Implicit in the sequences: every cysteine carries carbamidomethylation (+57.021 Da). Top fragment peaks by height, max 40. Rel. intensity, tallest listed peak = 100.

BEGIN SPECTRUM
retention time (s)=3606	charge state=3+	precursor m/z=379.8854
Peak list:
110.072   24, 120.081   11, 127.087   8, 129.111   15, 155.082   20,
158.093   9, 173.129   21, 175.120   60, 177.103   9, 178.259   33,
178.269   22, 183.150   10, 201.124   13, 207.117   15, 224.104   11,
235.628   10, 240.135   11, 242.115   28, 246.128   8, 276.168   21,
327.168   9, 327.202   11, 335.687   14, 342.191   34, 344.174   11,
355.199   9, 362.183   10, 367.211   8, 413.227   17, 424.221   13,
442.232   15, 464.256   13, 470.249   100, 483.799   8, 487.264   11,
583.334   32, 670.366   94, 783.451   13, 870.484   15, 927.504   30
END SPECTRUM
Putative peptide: LPGSISIGHTR (very strong)
PTMs: none
Theoretical neutral mass: 1136.6302 Da
Explained intensity: 78%
Bond coverage: 10 of 10
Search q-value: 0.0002
Source protein: Amidophosphoribosyltransferase (purF, P77935)
Location: 84-94
Taxon: Rhizobium etli
Annotated peaks:
175.120: y1 +R
276.168: y2 +T
413.227: y3 +H
207.117: y3++
470.249: y4 +G
235.628: y4++
583.334: y5 +I
670.366: y6 +S
335.687: y6++
783.451: y7 +I
870.484: y8 +S
927.504: y9 +G
464.256: y9++
342.191: y10+++ +P
355.199: b4
158.093: y1-NH3
183.150: a2
327.202: a4
127.087: int(PG-CO)
155.082: int(PG)
173.129: int(SI-CO)
201.124: int(SI)
224.104: int(PGS-H2O)
242.115: int(PGS)
442.232: int(PGSIS)
110.072: immonium H

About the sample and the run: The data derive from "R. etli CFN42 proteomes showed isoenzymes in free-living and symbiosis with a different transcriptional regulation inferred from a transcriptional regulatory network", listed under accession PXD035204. Taxonomy: Rhizobium etli CFN 42. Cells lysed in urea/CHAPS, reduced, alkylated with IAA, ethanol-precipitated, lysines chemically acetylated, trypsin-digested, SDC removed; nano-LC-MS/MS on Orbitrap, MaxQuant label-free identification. Recorded for this sample: strain: CFN42; material: bacteroids from root nodules; setting: symbiosis with Phaseolus vulgaris; time: 18 days post-inoculation. Digestion protease: trypsin. Spectra were acquired by HCD fragmentation; the instrument was LTQ.